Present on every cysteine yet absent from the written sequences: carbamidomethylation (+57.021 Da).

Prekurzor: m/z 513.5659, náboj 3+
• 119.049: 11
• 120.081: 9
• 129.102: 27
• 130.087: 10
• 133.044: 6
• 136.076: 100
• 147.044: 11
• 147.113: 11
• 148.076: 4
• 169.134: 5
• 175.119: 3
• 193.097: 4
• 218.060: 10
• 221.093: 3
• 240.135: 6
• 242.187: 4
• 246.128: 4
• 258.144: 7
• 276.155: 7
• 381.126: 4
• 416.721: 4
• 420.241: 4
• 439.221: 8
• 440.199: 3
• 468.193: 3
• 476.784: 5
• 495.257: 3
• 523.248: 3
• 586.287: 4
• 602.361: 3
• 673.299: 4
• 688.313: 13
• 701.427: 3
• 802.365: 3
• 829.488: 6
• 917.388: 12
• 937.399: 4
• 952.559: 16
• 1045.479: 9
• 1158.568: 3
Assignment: YGCLKDESFYEK, secure
Molecular formula: C69H99N15O23S | Error: -0.0 ppm | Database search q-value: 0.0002 | Observed mass: 1537.676 Da
Peak annotations: 120.081 [immonium F]; 129.102 [y1-H2O]; 130.087 [y1-NH3]; 133.044 [immonium C(cam)]; 136.076 [immonium Y]; 147.113 [y1]; 193.097 [a2]; 218.060 [int(GC)]; 221.093 [b2]; 242.187 [int(LK)]; 258.144 [y2-H2O]; 276.155 [y2]; 381.126 [b3]; 439.221 [y3]; 523.248 [y8++]; 586.287 [y4]; 688.313 [y11++]; 802.365 [y6]; 917.388 [y7]; 1045.479 [y8]; 1158.568 [y9]

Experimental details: The sample comes from Clostridioides difficile 630. Recorded for this sample: strain: 630; material: spores; extract: total spore proteins, urea 8 M. Digestion enzyme: trypsin. Instrument and fragmentation method: Q Exactive HF, HCD.